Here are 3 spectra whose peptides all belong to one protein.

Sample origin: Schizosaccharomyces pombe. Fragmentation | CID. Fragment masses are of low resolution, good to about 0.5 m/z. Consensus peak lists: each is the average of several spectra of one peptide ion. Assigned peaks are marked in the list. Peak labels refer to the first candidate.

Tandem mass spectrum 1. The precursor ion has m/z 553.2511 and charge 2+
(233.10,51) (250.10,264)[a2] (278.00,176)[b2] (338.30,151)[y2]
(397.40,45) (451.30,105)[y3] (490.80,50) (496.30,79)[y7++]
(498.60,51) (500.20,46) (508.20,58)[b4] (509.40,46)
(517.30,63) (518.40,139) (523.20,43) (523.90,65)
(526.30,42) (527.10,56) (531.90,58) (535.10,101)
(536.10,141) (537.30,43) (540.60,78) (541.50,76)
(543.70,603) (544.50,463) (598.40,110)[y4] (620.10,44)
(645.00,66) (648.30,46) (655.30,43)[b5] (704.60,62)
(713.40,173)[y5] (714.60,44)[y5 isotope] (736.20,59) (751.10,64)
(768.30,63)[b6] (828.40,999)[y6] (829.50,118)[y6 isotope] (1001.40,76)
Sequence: NYDDFLYR
Match probability: 99%
Close rivals: n/a

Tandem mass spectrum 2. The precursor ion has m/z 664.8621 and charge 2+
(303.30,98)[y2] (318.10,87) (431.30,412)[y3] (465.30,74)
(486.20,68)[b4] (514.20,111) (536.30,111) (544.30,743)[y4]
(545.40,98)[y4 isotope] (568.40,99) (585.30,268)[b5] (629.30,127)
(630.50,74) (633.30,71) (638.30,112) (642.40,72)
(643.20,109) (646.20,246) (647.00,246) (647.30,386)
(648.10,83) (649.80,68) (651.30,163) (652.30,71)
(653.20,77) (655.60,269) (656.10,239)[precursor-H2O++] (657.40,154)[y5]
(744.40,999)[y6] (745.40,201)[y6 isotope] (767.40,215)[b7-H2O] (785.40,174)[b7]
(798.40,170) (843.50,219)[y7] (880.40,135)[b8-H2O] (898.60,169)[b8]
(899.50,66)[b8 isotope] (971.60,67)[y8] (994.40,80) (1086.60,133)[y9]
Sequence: LEDQVSIIQQR
Match probability: 99%
Close rivals: n/a

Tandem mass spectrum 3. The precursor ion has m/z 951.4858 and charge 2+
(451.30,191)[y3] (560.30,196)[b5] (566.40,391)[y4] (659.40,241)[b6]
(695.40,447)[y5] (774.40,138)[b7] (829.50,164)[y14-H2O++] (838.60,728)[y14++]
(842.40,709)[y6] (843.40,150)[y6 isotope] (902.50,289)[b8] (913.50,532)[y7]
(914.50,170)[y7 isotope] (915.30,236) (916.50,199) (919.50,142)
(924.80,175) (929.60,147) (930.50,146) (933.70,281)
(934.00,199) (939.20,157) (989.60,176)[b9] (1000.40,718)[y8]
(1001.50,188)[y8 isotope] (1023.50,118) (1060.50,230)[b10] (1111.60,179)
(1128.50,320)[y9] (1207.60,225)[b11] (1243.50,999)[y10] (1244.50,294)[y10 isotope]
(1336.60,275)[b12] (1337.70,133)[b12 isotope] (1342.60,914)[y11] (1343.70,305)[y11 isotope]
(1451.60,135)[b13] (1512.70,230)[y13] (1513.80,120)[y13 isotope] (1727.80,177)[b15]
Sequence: LIYGIVDQSAFEDYLR
Match probability: 99%
Close rivals: n/a

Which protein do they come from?
Paired amphipathic helix protein pst2 (pst2, O13919).

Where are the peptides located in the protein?
LEDQVSIIQQR (769-779), LIYGIVDQSAFEDYLR (819-834), NYDDFLYR (885-892).

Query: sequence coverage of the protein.
Out of 1075 residues, 35; that is 3%.